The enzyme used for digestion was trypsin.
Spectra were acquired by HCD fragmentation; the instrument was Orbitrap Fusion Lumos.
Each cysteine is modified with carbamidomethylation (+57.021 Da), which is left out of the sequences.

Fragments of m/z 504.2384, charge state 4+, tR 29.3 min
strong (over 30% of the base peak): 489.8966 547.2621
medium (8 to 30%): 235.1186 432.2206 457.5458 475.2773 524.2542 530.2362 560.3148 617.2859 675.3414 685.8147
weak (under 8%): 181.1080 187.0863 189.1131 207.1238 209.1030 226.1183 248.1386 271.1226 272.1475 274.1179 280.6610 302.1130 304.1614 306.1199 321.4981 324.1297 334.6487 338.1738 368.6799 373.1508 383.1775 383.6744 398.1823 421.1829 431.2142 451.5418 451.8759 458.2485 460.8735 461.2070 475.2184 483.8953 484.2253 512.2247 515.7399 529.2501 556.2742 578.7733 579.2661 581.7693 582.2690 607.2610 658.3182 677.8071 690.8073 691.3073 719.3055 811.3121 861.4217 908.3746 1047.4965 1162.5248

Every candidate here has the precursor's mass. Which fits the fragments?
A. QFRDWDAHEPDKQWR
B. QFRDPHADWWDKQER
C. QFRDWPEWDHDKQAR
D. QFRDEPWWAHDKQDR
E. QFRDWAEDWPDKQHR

The answer is QFRDPHADWWDKQER, option B.

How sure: secure, 99%
Peak identities: 304.16 is y2 | 432.22 is y3 | 560.31 is y4 | 280.66 is y4++ | 675.34 is y5 | 338.17 is y5++ | 861.42 is y6 | 431.21 is y6++ | 1047.50 is y7 | 524.25 is y7++ | 1162.52 is y8 | 581.77 is y8++ | 617.29 is y9++ | 685.81 is y10++ | 457.55 is y10+++ | 489.90 is y11+++ | 547.26 is b4 | 484.23 is b8++ | 272.15 is y4-NH3++ | 658.32 is y5-NH3 | 515.74 is y7-NH3++ | 529.25 is b4-H2O | 530.24 is b4-NH3 | 475.22 is b8-H2O++ | 719.31 is b11-NH3++ | 248.14 is a2 | 181.11 is internal HA-CO | 207.12 is internal PH-CO | 209.10 is internal HA | 235.12 is internal PH | 274.12 is internal DW-CO | 302.11 is internal DW | 324.13 is internal HAD | 373.15 is internal ADW | 421.18 is internal DPHA | 607.26 is internal PHADW | 582.27 is y8++ isotope